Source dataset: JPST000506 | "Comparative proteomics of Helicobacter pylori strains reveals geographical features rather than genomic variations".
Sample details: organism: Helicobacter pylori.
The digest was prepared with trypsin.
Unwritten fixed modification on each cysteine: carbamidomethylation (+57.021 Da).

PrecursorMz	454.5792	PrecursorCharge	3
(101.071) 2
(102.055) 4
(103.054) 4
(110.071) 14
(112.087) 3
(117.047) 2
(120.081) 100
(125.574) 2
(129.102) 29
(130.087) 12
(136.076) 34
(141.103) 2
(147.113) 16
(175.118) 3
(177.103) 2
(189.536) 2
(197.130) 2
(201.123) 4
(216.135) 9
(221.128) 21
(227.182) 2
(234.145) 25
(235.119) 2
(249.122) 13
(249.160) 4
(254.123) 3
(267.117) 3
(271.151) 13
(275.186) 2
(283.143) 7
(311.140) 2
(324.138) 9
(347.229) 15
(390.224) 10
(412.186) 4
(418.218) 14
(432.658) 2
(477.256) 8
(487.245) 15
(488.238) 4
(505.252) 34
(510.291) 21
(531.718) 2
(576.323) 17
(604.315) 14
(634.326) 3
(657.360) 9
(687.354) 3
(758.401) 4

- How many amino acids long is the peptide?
  A total of 11 residues.

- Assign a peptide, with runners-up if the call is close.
  RNFSVTFYLSK (prob. 99%)

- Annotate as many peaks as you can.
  [(112.087, "immonium R-NH3"), (120.081, "immonium F"), (129.102, "y1-H2O"), (130.087, "y1-NH3"), (136.076, "immonium Y"), (147.113, "y1"), (201.123, "internal VT"), (216.135, "y2-H2O"), (221.128, "internal TF-CO"), (234.145, "y2"), (249.122, "internal TF"), (254.123, "b2-NH3"), (271.151, "b2"), (283.143, "internal FY-CO"), (311.140, "internal FY"), (347.229, "y3"), (390.224, "a3"), (412.186, "internal TFY"), (418.218, "b3"), (477.256, "a4"), (487.245, "b4-H2O"), (505.252, "b4"), (510.291, "y4"), (576.323, "a5"), (604.315, "b5"), (657.360, "y5"), (687.354, "b6-H2O"), (758.401, "y6")]